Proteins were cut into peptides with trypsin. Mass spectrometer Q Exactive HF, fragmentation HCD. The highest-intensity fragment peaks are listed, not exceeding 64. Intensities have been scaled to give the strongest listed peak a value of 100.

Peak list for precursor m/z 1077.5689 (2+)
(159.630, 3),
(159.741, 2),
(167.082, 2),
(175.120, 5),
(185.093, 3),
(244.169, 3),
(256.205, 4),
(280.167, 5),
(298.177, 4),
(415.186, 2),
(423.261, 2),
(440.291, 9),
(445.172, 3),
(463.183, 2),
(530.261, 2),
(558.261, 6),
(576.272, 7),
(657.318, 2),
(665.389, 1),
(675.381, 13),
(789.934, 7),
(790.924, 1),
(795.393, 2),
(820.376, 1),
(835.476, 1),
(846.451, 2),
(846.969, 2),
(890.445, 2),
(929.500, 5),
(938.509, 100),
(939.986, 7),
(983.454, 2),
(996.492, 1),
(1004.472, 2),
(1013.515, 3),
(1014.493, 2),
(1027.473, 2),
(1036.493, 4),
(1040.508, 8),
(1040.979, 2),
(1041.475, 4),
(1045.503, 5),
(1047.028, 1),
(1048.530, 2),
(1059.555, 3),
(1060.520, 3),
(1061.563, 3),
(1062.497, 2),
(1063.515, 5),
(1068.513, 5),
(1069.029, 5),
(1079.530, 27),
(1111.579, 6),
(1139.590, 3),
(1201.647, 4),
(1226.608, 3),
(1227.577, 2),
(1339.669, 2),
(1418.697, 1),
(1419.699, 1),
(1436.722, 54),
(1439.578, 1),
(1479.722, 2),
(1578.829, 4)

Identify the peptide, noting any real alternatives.
#1 YDPSLK[+14.0157]PLSVSYDQATSLR, probability 90%

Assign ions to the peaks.
y17++ (938.51) | y13 (1436.72) | y6 (675.38) | internal PSLK[+14.0157] (440.29) | y9 (1040.51) | y14++ (789.93) | b5 (576.27) | b5-H2O (558.26) | y17-H2O++ (929.50) | internal PSL-H2O (280.17) | p-NH3++ (1069.03) | y1 (175.12) | y14 (1578.83) | internal LK[+14.0157] (256.21) | internal PSL (298.18) | b11 (1201.65) | internal PS (185.09) | b4-H2O (445.17) | y10 (1139.59) | y11 (1226.61) | b4 (463.18) | b13 (1479.72) | y12 (1339.67) | internal PS-H2O (167.08) | b16++ (890.45) | b14-H2O++ (795.39) | y13-NH3 (1419.70)

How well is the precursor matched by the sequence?
Theoretical m/z 1077.5575; mass error +10.6 ppm.

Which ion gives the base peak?
At m/z 938.509 the ion is y17++, which denotes the last 17 residues (PSLKPLSVSYDQATSLR), charge 2+.